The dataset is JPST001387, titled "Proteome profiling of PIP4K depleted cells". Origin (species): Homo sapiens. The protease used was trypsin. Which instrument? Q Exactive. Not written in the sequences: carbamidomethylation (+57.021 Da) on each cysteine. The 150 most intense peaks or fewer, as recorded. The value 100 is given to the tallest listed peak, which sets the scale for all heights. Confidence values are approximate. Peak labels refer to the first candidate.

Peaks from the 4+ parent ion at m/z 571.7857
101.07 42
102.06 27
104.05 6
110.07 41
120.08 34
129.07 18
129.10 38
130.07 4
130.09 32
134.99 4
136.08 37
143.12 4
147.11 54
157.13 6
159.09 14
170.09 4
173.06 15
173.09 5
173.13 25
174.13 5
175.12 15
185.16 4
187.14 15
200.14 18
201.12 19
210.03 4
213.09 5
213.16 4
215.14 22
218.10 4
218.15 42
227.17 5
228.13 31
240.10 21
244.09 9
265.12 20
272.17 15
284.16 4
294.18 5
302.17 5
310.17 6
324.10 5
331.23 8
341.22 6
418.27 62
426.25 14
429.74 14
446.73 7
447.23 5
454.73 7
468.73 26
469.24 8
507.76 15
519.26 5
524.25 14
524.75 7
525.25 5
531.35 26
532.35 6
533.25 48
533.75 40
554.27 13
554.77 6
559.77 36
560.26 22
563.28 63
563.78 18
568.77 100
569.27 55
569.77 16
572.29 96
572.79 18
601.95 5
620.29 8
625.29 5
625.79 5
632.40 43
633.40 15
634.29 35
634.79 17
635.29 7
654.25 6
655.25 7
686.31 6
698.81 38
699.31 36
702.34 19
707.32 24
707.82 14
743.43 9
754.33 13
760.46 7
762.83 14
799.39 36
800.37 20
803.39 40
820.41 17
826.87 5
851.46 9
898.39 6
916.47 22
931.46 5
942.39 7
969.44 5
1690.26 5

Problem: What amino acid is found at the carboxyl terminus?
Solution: Lysine, symbol K.

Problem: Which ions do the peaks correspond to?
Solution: y1 +K 147.11; y2 +A 218.15; y3 +I 331.23; y4 +S 418.27; y5 +I 531.35; y6 +T 632.40; y7 +Q 760.46; b6 686.31; b7 +I 799.39; b8²⁺ +H 468.73; b9²⁺ +E 533.25; b10²⁺ +A 568.77; b11²⁺ +M 634.29; b12²⁺ +E 698.81; b13²⁺ +Q 762.83; b14²⁺ +Q 826.87; y1-H2O 129.10; y1-NH3 130.09; y2-H2O 200.14; y2-NH3 201.12; y7-NH3 743.43; b9-H2O²⁺ 524.25; b10-H2O²⁺ 559.77; b11-H2O²⁺ 625.29; b13-NH3²⁺ 754.33; a1 102.06; internal TI-CO 187.14; internal TI 215.14; internal TIS-H2O 284.16; internal TIS 302.17; Imm-Q 101.07; Imm-M 104.05; Imm-H 110.07; b9-H2O²⁺ 13C 524.75; b9-H2O²⁺ 13C2 525.25; y5 13C 532.35; b9²⁺ 13C 533.75; b10-H2O²⁺ 13C 560.26; b10²⁺ 13C 569.27; b10²⁺ 13C2 569.77; b11-H2O²⁺ 13C 625.79; y6 13C 633.40; b11²⁺ 13C 634.79; b11²⁺ 13C2 635.29; b12²⁺ 13C 699.31

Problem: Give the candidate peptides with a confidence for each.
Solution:
- EDDRVAIHEAMEQQTISIAK [99%]

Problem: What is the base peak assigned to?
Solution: Ion: b10²⁺. m/z: 568.77. Corresponds to the first 10 residues (EDDRVAIHEA), charge 2+.

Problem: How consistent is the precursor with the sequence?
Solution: The theoretical m/z is 571.7864, which gives an error of -1.2 ppm.

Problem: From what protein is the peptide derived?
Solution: DNA replication licensing factor MCM5 (MCM5, P33992), residues 452 to 471.

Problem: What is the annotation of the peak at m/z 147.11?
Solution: You are looking at y1 at m/z 147.11, which corresponds to the last residue (K), charge 1+.